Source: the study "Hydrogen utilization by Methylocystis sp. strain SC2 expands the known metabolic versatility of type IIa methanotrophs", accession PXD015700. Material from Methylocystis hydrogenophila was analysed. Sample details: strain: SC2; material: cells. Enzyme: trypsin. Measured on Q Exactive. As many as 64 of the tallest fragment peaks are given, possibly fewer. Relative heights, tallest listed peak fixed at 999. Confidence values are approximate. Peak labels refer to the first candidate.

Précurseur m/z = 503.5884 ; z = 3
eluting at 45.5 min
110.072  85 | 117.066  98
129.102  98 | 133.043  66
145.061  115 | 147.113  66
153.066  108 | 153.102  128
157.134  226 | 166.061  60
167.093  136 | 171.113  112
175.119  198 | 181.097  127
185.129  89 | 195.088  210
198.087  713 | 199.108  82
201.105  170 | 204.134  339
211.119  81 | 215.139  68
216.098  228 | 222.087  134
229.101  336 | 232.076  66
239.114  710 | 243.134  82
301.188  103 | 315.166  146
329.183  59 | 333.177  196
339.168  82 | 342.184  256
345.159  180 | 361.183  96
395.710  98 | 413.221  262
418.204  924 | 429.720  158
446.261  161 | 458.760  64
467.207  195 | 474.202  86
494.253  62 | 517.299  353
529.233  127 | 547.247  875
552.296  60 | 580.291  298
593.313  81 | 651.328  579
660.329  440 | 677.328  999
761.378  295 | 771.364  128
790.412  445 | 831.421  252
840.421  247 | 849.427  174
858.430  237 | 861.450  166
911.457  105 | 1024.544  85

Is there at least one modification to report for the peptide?
Negative.

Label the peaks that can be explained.
y1 +R = 175.119 | y3 +GE = 361.183 | y3(2+) = 181.097 | y4 +G = 418.204 | y5 +E = 547.247 | y6 +L = 660.329 | y7 +T = 761.378 | y8 +P = 858.430 | y8(2+) = 429.720 | b2 +TH = 239.114 | b4 +PM = 467.207 | b5 +I = 580.291 | b6 +A = 651.328 | b8 +PT = 849.427 | y5-H2O = 529.233 | y8-H2O = 840.421 | y9-H2O = 911.457 | y10-H2O = 1024.544 | b8-H2O = 831.421 | a2 = 211.119 | a5 = 552.296 | int. IA-CO = 157.134 | int. PT-CO = 171.113 | int. IA = 185.129 | int. PT = 199.108 | int. PM-CO = 201.105 | int. TL = 215.139 | int. PM = 229.101 | int. LE = 243.134 | int. PMI = 342.184 | int. PMIA = 413.221 | H immonium = 110.072

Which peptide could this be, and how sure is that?
THPMIAPTLEGGER
Chance of being right: 0.99
Likely co-fragmented peptide: GSALC[Carbamidomethyl]ALEGK [z=2] - b2 = 145.061 | y1 = 147.113 | y2 = 204.134 | b3 = 216.098 | b4 = 329.183 | y3 = 333.177 | y4 = 446.261 | y5 = 517.299 | y6 = 677.328 | y7 = 790.412 | y8 = 861.450